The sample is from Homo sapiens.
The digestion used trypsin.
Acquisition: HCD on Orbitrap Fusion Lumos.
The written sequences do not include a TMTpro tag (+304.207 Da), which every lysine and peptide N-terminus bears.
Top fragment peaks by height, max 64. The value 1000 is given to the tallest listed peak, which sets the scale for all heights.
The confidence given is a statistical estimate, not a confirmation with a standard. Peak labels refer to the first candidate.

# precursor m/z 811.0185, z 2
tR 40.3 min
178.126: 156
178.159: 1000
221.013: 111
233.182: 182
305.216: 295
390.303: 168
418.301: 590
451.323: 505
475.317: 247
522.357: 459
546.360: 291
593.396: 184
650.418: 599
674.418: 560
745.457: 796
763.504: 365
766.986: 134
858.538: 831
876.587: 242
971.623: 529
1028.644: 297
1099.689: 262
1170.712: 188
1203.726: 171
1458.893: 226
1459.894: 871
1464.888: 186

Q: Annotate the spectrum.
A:
451.323 y1+ +K
522.357 y2+ +A
593.396 y3+ +A
650.418 y4+ +G
763.504 y5+ +L
876.587 y6+ +L
1203.726 y10+
418.301 b1+ +L
475.317 b2+ +G
546.360 b3+ +A
674.418 b4+ +Q
745.457 b5+ +A
858.538 b6+ +L
971.623 b7+ +L
1028.644 b8+ +G
1099.689 b9+ +A
1170.712 b10+ +A
390.303 a1+
305.216 cleaved tag

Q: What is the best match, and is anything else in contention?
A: LGAQALLGAAK (very high, 99%)

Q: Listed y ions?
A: y1, y2, y3, y4, y5, y6 and y10.

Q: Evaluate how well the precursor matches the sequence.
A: The expected m/z is 811.0183, making the error +0.3 ppm.

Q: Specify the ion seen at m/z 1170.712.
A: m/z 1170.712 corresponds to b10+, i.e. the first 10 residues (LGAQALLGAA), charge 1+.

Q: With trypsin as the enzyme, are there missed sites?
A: There are none.